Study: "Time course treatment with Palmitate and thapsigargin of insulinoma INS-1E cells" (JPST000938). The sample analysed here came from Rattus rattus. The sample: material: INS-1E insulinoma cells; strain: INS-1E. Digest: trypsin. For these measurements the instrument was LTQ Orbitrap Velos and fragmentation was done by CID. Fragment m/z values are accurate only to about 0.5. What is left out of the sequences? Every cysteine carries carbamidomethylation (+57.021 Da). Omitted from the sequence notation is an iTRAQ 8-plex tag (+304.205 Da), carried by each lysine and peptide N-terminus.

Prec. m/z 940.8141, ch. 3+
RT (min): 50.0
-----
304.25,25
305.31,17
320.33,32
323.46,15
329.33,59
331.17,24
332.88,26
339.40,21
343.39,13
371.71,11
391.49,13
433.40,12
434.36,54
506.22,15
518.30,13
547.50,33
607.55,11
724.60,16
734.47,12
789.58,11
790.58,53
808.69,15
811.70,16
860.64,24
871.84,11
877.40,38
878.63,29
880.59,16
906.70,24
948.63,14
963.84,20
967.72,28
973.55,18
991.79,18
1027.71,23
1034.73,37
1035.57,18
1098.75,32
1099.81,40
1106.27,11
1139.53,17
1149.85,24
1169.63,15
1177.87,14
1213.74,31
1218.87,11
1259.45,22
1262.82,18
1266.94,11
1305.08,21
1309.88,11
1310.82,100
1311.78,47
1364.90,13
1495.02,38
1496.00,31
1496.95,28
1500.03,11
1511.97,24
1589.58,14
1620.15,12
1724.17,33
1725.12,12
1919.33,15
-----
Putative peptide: ELGGESNFGDALLDAGESM[+15.9949]KR - 99%
Molecular formula: C105[13C]14H194N32[15N]2O42S | Precursor error: -0.6 ppm | Explained intensity: 37% | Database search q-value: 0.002 | Protein: Endophilin-A2 (Sh3gl1, O35964) | Neutral mass: 2819.420 Da | Residues whose order the peaks leave open: G3-E5, S6-N7, F8-D10, A11-L12, G16-M19, K20-R21
Labelled peaks: y2++ (304.25); b1 (434.36); b2 (547.50); y2 (607.55); b5 (790.58); y14-H2O++ (906.70); b7-H2O (973.55); b7 (991.79); y6 (1027.71); y7 (1098.75); y8 (1213.74); y9-NH3 (1309.88); b10 (1310.82); b10 13C (1311.78); b12 (1495.02); b12 13C (1496.00)